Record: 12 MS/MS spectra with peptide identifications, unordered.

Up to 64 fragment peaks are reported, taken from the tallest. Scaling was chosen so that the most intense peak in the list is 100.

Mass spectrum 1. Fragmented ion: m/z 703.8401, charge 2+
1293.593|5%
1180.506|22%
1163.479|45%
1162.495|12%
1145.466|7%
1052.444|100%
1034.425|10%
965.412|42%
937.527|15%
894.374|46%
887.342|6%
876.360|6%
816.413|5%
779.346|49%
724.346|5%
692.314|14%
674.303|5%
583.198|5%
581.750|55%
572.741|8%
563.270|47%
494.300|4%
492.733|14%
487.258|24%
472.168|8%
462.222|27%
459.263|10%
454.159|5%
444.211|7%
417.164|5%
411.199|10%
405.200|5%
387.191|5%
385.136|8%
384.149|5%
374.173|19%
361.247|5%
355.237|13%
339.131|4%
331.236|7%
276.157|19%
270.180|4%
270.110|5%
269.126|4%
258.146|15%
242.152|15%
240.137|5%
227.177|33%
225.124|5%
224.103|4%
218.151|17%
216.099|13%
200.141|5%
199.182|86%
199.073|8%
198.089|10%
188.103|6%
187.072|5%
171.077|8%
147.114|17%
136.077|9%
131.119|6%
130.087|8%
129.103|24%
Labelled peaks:
m/z 147.114: y1
m/z 276.157: y2
m/z 405.200: y3
m/z 462.222: y4
m/z 563.270: y5
m/z 692.314: y6
m/z 779.346: y7
m/z 894.374: y8
m/z 965.412: y9
m/z 1052.444: y10
m/z 1180.506: y11
m/z 1293.593: y12
m/z 227.177: b2
m/z 355.237: b3
m/z 129.103: y1-H2O
m/z 130.087: y1-NH3
m/z 258.146: y2-H2O
m/z 387.191: y3-H2O
m/z 444.211: y4-H2O
m/z 674.303: y6-H2O
m/z 876.360: y8-H2O
m/z 1034.425: y10-H2O
m/z 1162.495: y11-H2O
m/z 1163.479: y11-NH3
m/z 581.750: y11-H2O²⁺
m/z 199.182: a2
m/z 187.072: int(AD)
m/z 188.103: int(QS-CO)
m/z 198.089: int(QS-H2O)
m/z 216.099: int(QS)
m/z 242.152: int(LQ)
m/z 417.164: int(ETGE)
Peptide call: LLQSADSETGEEK, 0.99
PTMs: none
Formula: C57H95N15O26
Calculated monoisotopic mass: 1405.6573 Da
Precursor mass error: +6.0 ppm
Neutral mass: 1405.666 Da

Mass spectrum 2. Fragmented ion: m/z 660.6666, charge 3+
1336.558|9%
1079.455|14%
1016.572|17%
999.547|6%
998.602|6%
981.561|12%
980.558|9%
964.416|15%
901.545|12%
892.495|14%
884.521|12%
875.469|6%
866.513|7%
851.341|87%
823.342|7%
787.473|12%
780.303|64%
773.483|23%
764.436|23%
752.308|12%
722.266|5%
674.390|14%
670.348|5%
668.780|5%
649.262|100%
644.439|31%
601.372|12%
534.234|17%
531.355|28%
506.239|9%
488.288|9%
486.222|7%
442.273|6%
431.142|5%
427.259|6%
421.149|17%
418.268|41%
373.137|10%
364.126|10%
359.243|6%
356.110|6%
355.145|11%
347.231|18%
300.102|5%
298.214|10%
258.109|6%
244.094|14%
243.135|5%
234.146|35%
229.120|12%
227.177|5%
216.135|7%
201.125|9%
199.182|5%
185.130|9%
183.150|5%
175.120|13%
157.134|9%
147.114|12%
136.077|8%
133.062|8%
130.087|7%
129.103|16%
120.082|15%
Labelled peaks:
m/z 147.114: y1
m/z 234.146: y2
m/z 347.231: y3
m/z 418.268: y4
m/z 531.355: y5
m/z 644.439: y6
m/z 773.483: y7
m/z 901.545: y8
m/z 1016.572: y9
m/z 364.126: b3
m/z 421.149: b4
m/z 534.234: b5
m/z 649.262: b6
m/z 780.303: b7
m/z 851.341: b8
m/z 1079.455: b10
m/z 1336.558: b12
m/z 668.780: b12²⁺
m/z 129.103: y1-H2O
m/z 130.087: y1-NH3
m/z 216.135: y2-H2O
m/z 201.125: y4-NH3²⁺
m/z 884.521: y8-NH3
m/z 442.273: y8-H2O²⁺
m/z 999.547: y9-NH3
m/z 506.239: a5
m/z 752.308: a7
m/z 823.342: a8
m/z 157.134: int(AL-CO)
m/z 185.130: int(AL)
m/z 199.182: int(LI-CO)
m/z 227.177: int(LI)
m/z 229.120: int(LD)
m/z 243.135: int(EL)
m/z 244.094: int(DQ)
m/z 258.109: int(QE)
m/z 298.214: int(LIA)
m/z 373.137: int(DQE)
m/z 427.259: int(ELIA)
m/z 486.222: int(LDQE)
Peptide call: [-17.0265]-QDHGLDMALDQELIALSK, 0.99
PTMs: cyclisation to pyroglutamate on the N-terminus
Formula: C85H138N22O30S
Calculated monoisotopic mass: 1978.9670 Da
Precursor mass error: +5.5 ppm
Neutral mass: 1978.978 Da

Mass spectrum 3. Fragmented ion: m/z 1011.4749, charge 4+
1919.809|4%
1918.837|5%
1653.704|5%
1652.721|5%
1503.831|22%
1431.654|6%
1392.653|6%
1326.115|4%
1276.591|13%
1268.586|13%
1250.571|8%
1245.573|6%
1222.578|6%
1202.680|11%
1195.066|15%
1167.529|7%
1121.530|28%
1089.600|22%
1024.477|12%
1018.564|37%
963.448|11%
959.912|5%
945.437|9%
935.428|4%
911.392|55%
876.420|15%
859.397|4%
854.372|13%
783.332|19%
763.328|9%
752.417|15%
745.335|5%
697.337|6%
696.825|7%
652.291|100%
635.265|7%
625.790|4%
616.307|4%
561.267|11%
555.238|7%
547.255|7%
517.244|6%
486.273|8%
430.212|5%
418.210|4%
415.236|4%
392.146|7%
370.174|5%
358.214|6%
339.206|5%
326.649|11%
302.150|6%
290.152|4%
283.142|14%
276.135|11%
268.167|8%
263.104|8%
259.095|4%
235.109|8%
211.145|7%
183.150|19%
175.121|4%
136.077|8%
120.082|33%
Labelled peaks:
m/z 175.121: y1
m/z 555.238: y4
m/z 652.291: y5
m/z 326.649: y5²⁺
m/z 783.332: y6
m/z 854.372: y7
m/z 911.392: y8
m/z 1024.477: y9
m/z 1121.530: y10
m/z 561.267: y10²⁺
m/z 1222.578: y11
m/z 1652.721: y15
m/z 959.912: y17²⁺
m/z 1195.066: y21²⁺
m/z 1276.591: y22²⁺
m/z 1326.115: y23²⁺
m/z 290.152: b3
m/z 418.210: b4
m/z 547.255: b5
m/z 763.328: b7
m/z 876.420: b8
m/z 963.448: b9
m/z 1245.573: b12
m/z 1392.653: b13
m/z 635.265: y5-NH3
m/z 859.397: b8-NH3
m/z 945.437: b9-H2O
m/z 183.150: int(PL-CO)
m/z 211.145: int(PL)
m/z 259.095: int(EE)
m/z 268.167: int(PIG)
m/z 276.135: int(FQ)
m/z 283.142: int(PAN)
m/z 339.206: int(PIGA)
m/z 358.214: int(PLF)
m/z 370.174: int(SPAN)
m/z 430.212: int(PANF)
m/z 120.082: imm F
m/z 136.077: imm Y
Peptide call: AAFQETDISPANFVYPLFIHEGEEDTPIGAMPGC[+57.0215]YR, 0.99
PTMs: carbamidomethylation on C34
Formula: C182H264N44O57S2
Calculated monoisotopic mass: 4041.8553 Da
Precursor mass error: +3.7 ppm
Neutral mass: 4041.870 Da

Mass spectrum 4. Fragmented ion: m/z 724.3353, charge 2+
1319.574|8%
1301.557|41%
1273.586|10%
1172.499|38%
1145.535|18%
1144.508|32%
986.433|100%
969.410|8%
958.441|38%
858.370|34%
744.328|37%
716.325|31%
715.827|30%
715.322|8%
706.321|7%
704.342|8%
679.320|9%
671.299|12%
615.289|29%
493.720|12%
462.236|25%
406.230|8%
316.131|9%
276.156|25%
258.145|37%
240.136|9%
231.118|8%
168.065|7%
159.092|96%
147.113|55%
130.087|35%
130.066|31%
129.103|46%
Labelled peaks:
m/z 147.113: y1
m/z 276.156: y2
m/z 462.236: y3
m/z 704.342: y5
m/z 615.289: b5
m/z 744.328: b6
m/z 858.370: b7
m/z 986.433: b8
m/z 493.720: b8²⁺
m/z 1172.499: b9
m/z 1301.557: b10
m/z 129.103: y1-H2O
m/z 130.087: y1-NH3
m/z 258.145: y2-H2O
m/z 969.410: b8-NH3
m/z 958.441: a8
m/z 715.322: prec-H2O²⁺
m/z 715.827: prec-NH3²⁺
m/z 316.131: int(WE)
m/z 159.092: imm W
m/z 716.325: prec-NH3²⁺ isotope
Peptide call: RQNSEENQWEK, 0.99
PTMs: none
Formula: C59H90N20O23
Calculated monoisotopic mass: 1446.6488 Da
Precursor mass error: +5.0 ppm
Neutral mass: 1446.656 Da

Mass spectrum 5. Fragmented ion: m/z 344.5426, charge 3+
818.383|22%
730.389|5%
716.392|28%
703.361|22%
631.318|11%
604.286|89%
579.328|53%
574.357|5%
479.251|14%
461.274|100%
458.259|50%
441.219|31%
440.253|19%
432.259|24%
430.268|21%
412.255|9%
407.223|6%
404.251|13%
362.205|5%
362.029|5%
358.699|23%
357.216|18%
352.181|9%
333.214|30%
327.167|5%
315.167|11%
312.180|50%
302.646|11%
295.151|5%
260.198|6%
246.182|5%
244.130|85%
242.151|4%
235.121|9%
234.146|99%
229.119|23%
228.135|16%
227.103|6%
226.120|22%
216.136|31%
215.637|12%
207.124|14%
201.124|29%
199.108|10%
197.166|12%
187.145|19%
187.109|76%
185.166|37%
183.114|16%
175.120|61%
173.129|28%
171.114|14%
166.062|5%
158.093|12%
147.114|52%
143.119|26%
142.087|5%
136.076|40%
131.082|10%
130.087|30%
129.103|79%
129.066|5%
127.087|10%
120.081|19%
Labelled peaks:
m/z 147.114: y1
m/z 234.146: y2
m/z 333.214: y3
m/z 404.251: y4
m/z 461.274: y5
m/z 574.357: y6
m/z 244.130: b2
m/z 458.259: b4
m/z 129.103: y1-H2O
m/z 130.087: y1-NH3
m/z 226.120: b2-H2O
m/z 227.103: b2-NH3
m/z 327.167: b3-H2O
m/z 440.253: b4-H2O
m/z 216.136: a2
m/z 430.268: a4
m/z 228.135: int(GAV)
m/z 242.151: int(IGA)
m/z 315.167: int(GAVS)
Peptide call: KDTIIGAVSK, 0.99
PTMs: none
Formula: C45H82N12O15
Calculated monoisotopic mass: 1030.6023 Da
Precursor mass error: +3.6 ppm
Neutral mass: 1030.606 Da

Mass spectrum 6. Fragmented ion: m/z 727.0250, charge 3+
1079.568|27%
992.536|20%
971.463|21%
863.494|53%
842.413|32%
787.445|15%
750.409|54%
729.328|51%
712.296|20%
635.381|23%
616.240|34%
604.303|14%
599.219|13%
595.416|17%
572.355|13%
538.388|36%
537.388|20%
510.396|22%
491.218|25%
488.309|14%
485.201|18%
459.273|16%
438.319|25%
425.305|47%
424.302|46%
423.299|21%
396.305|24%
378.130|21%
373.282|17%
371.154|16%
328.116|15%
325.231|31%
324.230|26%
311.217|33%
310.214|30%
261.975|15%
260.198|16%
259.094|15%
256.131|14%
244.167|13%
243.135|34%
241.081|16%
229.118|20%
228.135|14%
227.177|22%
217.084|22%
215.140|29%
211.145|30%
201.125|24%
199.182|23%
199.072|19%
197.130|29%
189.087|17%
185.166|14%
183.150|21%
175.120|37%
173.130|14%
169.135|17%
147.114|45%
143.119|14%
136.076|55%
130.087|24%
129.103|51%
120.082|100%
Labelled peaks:
m/z 147.114: y1
m/z 260.198: y2
m/z 373.282: y3
m/z 488.309: y4
m/z 635.381: y5
m/z 750.409: y6
m/z 863.494: y7
m/z 992.536: y8
m/z 1079.568: y9
m/z 485.201: b5
m/z 616.240: b6
m/z 729.328: b7
m/z 842.413: b8
m/z 971.463: b9
m/z 129.103: y1-H2O
m/z 130.087: y1-NH3
m/z 599.219: b6-NH3
m/z 712.296: b7-NH3
m/z 256.131: int(PSA)
m/z 378.130: int(DFD)
m/z 491.218: int(LDFD)
m/z 120.082: imm F
Peptide call: NPSADMLLEESELDFDLIK, 0.99
PTMs: none
Formula: C95H151N21O35S
Calculated monoisotopic mass: 2178.0402 Da
Precursor mass error: +5.9 ppm
Neutral mass: 2178.053 Da

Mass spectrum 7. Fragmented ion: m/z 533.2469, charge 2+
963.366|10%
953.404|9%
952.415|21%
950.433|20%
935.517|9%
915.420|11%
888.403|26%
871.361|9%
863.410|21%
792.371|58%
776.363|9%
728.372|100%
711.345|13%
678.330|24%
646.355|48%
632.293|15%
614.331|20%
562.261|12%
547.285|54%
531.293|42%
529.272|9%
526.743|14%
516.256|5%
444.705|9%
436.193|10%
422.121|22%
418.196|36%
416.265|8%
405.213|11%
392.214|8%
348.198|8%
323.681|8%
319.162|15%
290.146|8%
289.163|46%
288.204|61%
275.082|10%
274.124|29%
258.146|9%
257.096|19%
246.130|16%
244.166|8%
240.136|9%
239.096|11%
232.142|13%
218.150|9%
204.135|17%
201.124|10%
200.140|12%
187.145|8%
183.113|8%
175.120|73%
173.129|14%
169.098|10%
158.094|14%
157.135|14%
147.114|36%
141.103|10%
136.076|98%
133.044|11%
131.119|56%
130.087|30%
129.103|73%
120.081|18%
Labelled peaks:
m/z 175.120: y1
m/z 232.142: y2
m/z 289.163: y3
m/z 531.293: y5
m/z 678.330: y6
m/z 792.371: y7
m/z 952.415: y8
m/z 274.124: b2
m/z 158.094: y1-NH3
m/z 614.331: y6-CH4SO
m/z 728.372: y7-CH4SO
m/z 888.403: y8-CH4SO
m/z 246.130: a2
m/z 422.121: int(C[+57.0215]NM[+15.9949])
m/z 133.044: imm C(cam)
Peptide call: LC[+57.0215]NM[+15.9949]LEGGR, 0.99
PTMs: carbamidomethylation on C2 and oxidation on M4
Formula: C41H72N14O15S2
Calculated monoisotopic mass: 1064.4743 Da
Precursor mass error: +4.6 ppm
Neutral mass: 1064.479 Da

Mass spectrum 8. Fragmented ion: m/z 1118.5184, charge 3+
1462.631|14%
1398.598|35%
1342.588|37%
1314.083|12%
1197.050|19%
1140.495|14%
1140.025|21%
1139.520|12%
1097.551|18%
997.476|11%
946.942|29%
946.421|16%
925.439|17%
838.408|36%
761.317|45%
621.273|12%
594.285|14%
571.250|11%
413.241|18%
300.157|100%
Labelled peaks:
m/z 594.285: y5
m/z 838.408: y7
m/z 925.439: y8
m/z 946.421: y17²⁺
m/z 1139.520: y21²⁺
m/z 1197.050: y22²⁺
m/z 1314.083: y24²⁺
m/z 1342.588: y25²⁺
m/z 300.157: b3
m/z 413.241: b4
m/z 1462.631: y27-NH3²⁺
m/z 1140.025: y21²⁺ isotope
Peptide call: ADLLEQGSFDSAIDGC[+57.0215]HGVFHTASPFFNDAK, 0.90
PTMs: carbamidomethylation on C16
Formula: C148H213N39O49S
Calculated monoisotopic mass: 3352.5095 Da
Precursor mass error: +7.1 ppm
Neutral mass: 3352.533 Da

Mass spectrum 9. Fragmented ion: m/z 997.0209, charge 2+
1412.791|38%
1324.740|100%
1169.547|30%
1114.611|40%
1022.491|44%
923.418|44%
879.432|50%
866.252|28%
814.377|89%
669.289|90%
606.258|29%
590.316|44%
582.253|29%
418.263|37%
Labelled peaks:
m/z 418.263: y4
m/z 590.316: y6
m/z 1114.611: y11
m/z 1324.740: y13
m/z 582.253: b5
m/z 669.289: b6
m/z 879.432: b8
Peptide call: SLEDHSPLPNITVGDIGTK, 0.90
PTMs: none
Formula: C86H141N23O31
Calculated monoisotopic mass: 1992.0164 Da
Precursor mass error: +5.4 ppm
Neutral mass: 1992.027 Da

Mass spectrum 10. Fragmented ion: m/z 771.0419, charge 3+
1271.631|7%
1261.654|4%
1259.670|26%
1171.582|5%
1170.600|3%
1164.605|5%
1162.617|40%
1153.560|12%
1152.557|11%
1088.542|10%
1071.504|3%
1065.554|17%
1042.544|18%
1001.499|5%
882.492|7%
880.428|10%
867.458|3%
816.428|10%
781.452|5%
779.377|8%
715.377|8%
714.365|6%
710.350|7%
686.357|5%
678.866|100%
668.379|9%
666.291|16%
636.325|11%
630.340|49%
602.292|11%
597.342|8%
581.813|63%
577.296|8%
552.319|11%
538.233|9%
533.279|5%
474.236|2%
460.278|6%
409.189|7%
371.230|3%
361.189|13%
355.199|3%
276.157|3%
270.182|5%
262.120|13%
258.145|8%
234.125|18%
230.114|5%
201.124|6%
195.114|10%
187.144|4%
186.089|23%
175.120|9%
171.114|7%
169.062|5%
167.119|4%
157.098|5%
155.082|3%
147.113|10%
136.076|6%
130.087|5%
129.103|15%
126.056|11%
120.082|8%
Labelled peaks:
m/z 175.120: y1
m/z 409.189: y3
m/z 538.233: y4
m/z 666.291: y5
m/z 779.377: y6
m/z 880.428: y7
m/z 710.350: y13²⁺
m/z 262.120: b2
m/z 361.189: b3
m/z 474.236: y4-CH4SO
m/z 602.292: y5-CH4SO
m/z 715.377: y6-CH4SO
m/z 816.428: y7-CH4SO
m/z 1088.542: y10-CH4SO
m/z 234.125: a2
m/z 120.082: imm F
Peptide call: NFVGQASTSPGISGQTIQESM[+15.9949]R, 0.90
PTMs: oxidation on M21
Formula: C95H155N29O36S
Calculated monoisotopic mass: 2310.0910 Da
Precursor mass error: +5.6 ppm
Neutral mass: 2310.104 Da

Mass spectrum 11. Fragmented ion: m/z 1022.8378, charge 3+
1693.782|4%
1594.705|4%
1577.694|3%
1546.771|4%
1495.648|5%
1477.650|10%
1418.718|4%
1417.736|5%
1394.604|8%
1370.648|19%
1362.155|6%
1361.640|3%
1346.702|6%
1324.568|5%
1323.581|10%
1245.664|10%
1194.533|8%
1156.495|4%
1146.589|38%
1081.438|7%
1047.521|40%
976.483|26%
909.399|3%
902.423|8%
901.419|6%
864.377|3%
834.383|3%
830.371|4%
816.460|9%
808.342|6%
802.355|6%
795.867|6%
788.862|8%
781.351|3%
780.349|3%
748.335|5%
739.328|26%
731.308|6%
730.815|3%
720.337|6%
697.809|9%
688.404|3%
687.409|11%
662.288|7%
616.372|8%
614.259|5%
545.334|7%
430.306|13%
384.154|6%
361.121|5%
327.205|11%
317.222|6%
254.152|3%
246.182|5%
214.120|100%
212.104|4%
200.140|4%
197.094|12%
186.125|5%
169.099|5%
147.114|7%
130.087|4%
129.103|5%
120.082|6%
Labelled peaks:
m/z 147.114: y1
m/z 246.182: y2
m/z 317.222: y3
m/z 430.306: y4
m/z 545.334: y5
m/z 616.372: y6
m/z 687.409: y7
m/z 816.460: y8
m/z 976.483: y9
m/z 1047.521: y10
m/z 1146.589: y11
m/z 1245.664: y12
m/z 1346.702: y13
m/z 1417.736: y14
m/z 1546.771: y15
m/z 1370.648: y27²⁺
m/z 214.120: b2
m/z 327.205: b3
m/z 129.103: y1-H2O
m/z 130.087: y1-NH3
m/z 1361.640: y27-H2O²⁺
m/z 1362.155: y27-NH3²⁺
m/z 197.094: b2-NH3
m/z 902.423: b18-H2O²⁺
m/z 186.125: a2
m/z 212.104: int(PN)
m/z 361.121: int(AC[+57.0215]E)
m/z 384.154: int(PNGD)
Peptide call: VNIPNGDMVGHTGDIEATVVAC[+57.0215]EAADLAVK, 0.99
PTMs: carbamidomethylation on C22
Formula: C129H212N36O46S2
Calculated monoisotopic mass: 3065.4798 Da
Precursor mass error: +3.8 ppm
Neutral mass: 3065.492 Da

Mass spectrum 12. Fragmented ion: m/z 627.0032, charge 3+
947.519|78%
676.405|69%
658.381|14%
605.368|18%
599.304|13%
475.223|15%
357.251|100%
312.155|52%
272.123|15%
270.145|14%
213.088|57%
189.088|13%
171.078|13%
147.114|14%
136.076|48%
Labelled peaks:
m/z 147.114: y1
m/z 357.251: y3
m/z 605.368: y5
m/z 676.405: y6
m/z 947.519: y9
m/z 189.088: b2
m/z 599.304: b6
m/z 171.078: b2-H2O
m/z 270.145: b3-H2O
m/z 213.088: int(PD)
m/z 272.123: int(VGD)
m/z 312.155: int(VPD)
m/z 475.223: int(PDVY)
m/z 136.076: imm Y
Peptide call: TSVPDVYAVGDVATFPLK, 0.90
PTMs: none
Formula: C87H135N19O27
Calculated monoisotopic mass: 1877.9775 Da
Precursor mass error: +5.5 ppm
Neutral mass: 1877.988 Da

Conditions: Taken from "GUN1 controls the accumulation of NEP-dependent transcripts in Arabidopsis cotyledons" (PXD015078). Taxonomy: Arabidopsis thaliana. Proteolytic enzyme: trypsin. Analysis was carried out on Q Exactive.